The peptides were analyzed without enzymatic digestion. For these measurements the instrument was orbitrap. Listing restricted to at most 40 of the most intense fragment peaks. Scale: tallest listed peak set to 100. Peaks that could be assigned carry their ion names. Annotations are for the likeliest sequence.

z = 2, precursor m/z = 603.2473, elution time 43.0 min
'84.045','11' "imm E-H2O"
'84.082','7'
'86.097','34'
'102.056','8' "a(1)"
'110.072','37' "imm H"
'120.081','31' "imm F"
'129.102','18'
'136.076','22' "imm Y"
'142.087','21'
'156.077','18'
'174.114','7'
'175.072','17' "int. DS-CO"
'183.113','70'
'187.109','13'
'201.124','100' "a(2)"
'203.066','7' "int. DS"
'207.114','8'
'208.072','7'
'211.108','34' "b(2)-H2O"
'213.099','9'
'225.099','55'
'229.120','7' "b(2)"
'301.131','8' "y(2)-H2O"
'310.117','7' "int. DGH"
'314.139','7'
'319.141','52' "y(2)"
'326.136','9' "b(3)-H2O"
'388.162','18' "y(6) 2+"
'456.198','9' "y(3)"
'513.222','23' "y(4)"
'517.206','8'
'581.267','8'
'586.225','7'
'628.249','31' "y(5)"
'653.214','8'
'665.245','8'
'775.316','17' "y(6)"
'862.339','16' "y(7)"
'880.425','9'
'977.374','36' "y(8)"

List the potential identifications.
- EVDSFDGHHY (high, 99%)

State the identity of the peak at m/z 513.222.
The peak at m/z 513.222 is the ion y(4), which here means the last 4 residues (GHHY), charge 1+.

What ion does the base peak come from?
The ion at m/z 201.124 is a(2), corresponding to the first 2 residues (EV), charge 1+, minus CO.

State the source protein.
InaD-like protein (PATJ, Q8NI35), residues 573 to 582.